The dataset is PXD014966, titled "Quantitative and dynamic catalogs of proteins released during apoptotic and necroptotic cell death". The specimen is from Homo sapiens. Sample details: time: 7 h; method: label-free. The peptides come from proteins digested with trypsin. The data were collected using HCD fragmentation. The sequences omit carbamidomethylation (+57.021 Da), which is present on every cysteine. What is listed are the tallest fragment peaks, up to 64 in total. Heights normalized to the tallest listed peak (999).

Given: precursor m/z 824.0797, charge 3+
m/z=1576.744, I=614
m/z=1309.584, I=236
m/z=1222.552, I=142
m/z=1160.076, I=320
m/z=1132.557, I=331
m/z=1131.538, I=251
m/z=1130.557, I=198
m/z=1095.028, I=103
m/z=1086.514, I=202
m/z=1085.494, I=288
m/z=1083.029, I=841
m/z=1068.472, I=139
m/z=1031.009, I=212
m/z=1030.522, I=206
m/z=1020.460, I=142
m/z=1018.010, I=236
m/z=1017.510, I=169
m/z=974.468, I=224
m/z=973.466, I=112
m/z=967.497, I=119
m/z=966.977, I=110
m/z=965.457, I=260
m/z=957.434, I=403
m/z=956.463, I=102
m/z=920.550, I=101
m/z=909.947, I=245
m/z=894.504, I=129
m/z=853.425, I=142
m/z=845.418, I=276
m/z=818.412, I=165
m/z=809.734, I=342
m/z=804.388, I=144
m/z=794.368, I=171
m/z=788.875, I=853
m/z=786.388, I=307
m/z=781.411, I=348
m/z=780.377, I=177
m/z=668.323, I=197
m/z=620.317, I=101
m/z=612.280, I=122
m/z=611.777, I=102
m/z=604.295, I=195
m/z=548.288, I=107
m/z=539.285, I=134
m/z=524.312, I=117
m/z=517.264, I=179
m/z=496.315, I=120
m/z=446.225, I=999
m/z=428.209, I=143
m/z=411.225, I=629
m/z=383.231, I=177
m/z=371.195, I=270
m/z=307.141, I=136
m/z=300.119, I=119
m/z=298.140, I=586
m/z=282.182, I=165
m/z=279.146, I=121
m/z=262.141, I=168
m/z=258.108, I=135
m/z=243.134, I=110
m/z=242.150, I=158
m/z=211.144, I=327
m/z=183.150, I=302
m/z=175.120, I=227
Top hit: LPAELQELPGLSHQYW[Trp->Kynurenin]SAPSDK, probability 90%
Modifications: oxidation to kynurenine on W16
Error: -0.1 ppm
Neutral mass: 2469.217 Da
Ions assigned:
183.150  a2
211.144  b2
242.150  internal LQ
243.134  internal EL
258.108  internal QE
262.141  y2
282.182  b3
298.140  internal PAE
300.119  internal PSD
371.195  internal ELQ
383.231  a4
411.225  b4
446.225  y4
496.315  a5
517.264  y5
524.312  b5
539.285  internal PAELQ
604.295  y6
611.777  y10^2
612.280  y10^2 13C
620.317  internal PGLSHQ
668.323  internal PAELQE
781.411  b7
786.388  y21^3
788.875  y14^2
794.368  y7
818.412  parent-NH3^3
845.418  y15^2
909.947  y16^2
957.434  y8
965.457  y17-NH3^2
1068.472  y9-NH3
1085.494  y9
1086.514  y19-NH3^2
1095.028  y19^2
1130.557  y20^2
1222.552  y10
1309.584  y11
1576.744  y14